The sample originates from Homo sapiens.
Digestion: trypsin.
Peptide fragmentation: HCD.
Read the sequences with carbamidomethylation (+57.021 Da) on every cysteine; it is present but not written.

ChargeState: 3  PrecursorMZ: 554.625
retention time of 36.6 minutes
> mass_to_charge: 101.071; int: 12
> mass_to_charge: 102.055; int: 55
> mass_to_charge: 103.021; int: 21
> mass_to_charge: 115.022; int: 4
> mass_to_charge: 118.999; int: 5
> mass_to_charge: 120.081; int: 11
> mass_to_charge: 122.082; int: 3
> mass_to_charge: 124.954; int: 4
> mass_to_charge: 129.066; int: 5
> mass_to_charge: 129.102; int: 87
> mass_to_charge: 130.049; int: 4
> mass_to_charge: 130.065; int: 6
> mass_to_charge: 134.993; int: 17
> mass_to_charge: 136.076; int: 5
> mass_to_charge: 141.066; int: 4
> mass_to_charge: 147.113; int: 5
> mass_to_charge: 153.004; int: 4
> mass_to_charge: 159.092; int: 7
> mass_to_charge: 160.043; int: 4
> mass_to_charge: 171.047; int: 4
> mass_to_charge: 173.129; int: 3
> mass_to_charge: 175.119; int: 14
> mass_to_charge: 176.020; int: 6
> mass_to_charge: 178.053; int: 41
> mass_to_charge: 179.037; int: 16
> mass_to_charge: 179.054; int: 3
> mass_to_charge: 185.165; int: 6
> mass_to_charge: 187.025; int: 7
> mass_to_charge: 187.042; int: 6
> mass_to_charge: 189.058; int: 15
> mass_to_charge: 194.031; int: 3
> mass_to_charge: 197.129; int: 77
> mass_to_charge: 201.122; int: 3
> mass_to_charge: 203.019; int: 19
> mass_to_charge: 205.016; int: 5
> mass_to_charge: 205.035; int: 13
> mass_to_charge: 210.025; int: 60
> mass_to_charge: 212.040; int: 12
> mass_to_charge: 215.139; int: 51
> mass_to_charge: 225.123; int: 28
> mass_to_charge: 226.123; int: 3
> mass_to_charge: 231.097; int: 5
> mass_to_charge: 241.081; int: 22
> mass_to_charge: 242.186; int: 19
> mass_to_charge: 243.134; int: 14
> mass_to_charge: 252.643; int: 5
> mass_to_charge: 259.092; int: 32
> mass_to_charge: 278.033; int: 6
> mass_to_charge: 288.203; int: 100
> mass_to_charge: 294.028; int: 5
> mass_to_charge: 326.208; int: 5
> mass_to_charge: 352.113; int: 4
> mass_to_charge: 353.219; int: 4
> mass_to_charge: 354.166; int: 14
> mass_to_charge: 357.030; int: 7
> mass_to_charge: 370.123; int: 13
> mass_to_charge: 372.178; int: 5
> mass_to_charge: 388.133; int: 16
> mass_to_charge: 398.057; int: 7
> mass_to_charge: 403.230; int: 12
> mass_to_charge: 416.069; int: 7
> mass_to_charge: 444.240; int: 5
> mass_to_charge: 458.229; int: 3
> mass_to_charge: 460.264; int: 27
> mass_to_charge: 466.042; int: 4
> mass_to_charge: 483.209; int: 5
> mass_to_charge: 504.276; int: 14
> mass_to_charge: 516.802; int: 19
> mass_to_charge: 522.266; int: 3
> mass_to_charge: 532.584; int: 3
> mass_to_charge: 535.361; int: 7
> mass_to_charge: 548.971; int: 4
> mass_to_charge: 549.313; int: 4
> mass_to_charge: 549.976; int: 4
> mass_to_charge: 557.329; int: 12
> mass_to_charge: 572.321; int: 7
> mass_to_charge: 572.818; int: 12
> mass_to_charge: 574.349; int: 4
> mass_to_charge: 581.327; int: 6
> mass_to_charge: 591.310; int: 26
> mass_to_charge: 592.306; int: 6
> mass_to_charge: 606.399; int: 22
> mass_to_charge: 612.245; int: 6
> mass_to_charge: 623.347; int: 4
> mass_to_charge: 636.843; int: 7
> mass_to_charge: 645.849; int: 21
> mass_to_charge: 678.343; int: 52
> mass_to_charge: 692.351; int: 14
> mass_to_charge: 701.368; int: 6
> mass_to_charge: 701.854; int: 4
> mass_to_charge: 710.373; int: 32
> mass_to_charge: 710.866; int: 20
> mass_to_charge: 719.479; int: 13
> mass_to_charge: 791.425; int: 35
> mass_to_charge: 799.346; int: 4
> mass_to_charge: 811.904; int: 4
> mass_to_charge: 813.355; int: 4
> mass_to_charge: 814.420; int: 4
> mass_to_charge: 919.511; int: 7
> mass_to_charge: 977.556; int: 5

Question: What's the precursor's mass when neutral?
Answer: 1660.853 Da, obtained as 3 × (m/z − 1.00728).

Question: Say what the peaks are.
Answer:
102.055  a1
173.129  int. LS-CO
175.119  y1
201.122  int. LS
215.139  a2
225.123  b2-H2O
231.097  int. EE-CO
241.081  int. EE-H2O
242.186  int. LK
243.134  b2
252.643  y4++
259.092  int. EE
288.203  y2
354.166  b3-H2O
370.123  int. EEE-H2O
372.178  b3
388.133  int. EEE
403.230  y3
460.264  y8++
483.209  b4-H2O
504.276  y4
516.802  y9++
572.321  y10-H2O++
572.818  y10-NH3++
581.327  y10++
591.310  y5
612.245  b5-H2O
636.843  y11-H2O++
645.849  y11++
678.343  y6
701.368  y12-H2O++
701.854  y12-NH3++
710.373  y12++
791.425  y7

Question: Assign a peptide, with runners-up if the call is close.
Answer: ELEEELKLSSTDLR
Confidence in the match: 99%

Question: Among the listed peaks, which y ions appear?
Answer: y1, y2, y3, y4, y5, y6, y7, y8, y9, y10, y11 and y12.